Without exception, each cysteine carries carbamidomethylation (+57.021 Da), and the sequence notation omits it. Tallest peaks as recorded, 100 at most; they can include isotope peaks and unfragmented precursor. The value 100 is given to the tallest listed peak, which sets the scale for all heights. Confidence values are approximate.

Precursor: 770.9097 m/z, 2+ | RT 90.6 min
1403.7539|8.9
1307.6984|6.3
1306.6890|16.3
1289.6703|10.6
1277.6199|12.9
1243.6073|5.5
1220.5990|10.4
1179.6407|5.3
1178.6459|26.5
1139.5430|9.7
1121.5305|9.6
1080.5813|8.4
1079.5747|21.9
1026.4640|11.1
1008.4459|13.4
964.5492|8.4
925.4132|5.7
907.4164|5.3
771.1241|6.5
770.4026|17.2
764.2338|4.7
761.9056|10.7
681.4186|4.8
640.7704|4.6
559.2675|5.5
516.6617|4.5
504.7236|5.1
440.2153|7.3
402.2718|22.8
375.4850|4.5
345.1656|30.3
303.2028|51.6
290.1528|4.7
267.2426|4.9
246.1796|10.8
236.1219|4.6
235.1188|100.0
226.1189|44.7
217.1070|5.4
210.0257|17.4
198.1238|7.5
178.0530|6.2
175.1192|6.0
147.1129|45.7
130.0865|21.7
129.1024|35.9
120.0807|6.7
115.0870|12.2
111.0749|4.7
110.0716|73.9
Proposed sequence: HPQVDFSNTLVGVK [0.99]
Mods: none
Precursor error: +0.2 ppm
Explained intensity: 86%
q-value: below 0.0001
Protein's organism: Leishmania tarentolae
Precursor neutral mass: 1539.805 Da
Residues whose order the peaks leave open: F6-N8
Labelled peaks:
* 110.0716 = immonium H
* 111.0749 = immonium H M+1
* 120.0807 = immonium F
* 129.1024 = y1-H2O
* 130.0865 = y1-NH3
* 147.1129 = y1
* 198.1238 = int. PQ-CO
* 217.1070 = b2-H2O
* 226.1189 = int. PQ
* 235.1188 = b2
* 236.1219 = b2 M+1
* 246.1796 = y2
* 303.2028 = y3
* 345.1656 = b3-H2O
* 402.2718 = y4
* 440.2153 = int. PQVD
* 559.2675 = b5-H2O
* 761.9056 = prec-H2O^2+
* 925.4132 = b8
* 964.5492 = y9
* 1008.4459 = b9-H2O
* 1026.4640 = b9
* 1079.5747 = y10
* 1080.5813 = y10 M+1
* 1121.5305 = b10-H2O
* 1139.5430 = b10
* 1178.6459 = y11
* 1179.6407 = y11 M+1
* 1220.5990 = b11-H2O
* 1277.6199 = b12-H2O
* 1289.6703 = y12-NH3
* 1306.6890 = y12
* 1307.6984 = y12 M+1
* 1403.7539 = y13

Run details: The study's record names Leishmania tarentolae and Trypanosoma cruzi cruzi. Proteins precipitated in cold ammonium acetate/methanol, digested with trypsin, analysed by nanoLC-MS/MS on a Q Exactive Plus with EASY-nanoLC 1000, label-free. Peptides were produced with trypsin as the protease. Precursors were fragmented using HCD.